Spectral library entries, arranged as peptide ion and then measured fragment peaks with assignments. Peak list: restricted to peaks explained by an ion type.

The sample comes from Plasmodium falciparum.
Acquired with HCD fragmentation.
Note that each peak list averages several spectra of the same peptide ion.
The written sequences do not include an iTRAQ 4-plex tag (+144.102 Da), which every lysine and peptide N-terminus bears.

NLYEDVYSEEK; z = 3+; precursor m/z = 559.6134
102.055: 706 = imm E | 136.076: 10000 = imm Y | 145.109: 1377 = whole tag | 189.088: 714 = int(SE-CO) | 199.072: 272 = int(SE-H2O) | 217.083: 639 = int(SE)
223.109: 616 = int(YS-CO) | 227.068: 394 = int(ED-H2O) | 231.158: 157 = a(1) | 233.093: 282 = int(YS-H2O) | 245.078: 344 = int(ED) | 251.104: 369 = int(YS)
259.153: 1580 = b(1) | 266.150: 163 = y(3)-H2O++ | 291.216: 5806 = y(1) | 344.243: 396 = a(2) | 372.238: 2273 = b(2) | 402.249: 1719 = y(2)-H2O
420.260: 3445 = y(2) | 507.308: 743 = a(3) | 531.292: 1134 = y(3)-H2O | 535.303: 1755 = b(3) | 549.303: 1578 = y(3) | 618.325: 486 = y(4)-H2O
636.336: 4414 = y(4) | 664.346: 1318 = b(4) | 761.362: 168 = b(5)-H2O | 762.352: 155 = b(5)-NH3 | 779.374: 7666 = b(5) | 799.400: 1279 = y(5)
850.448: 356 = a(6) | 878.443: 1340 = b(6)
Estimated probability: 0.99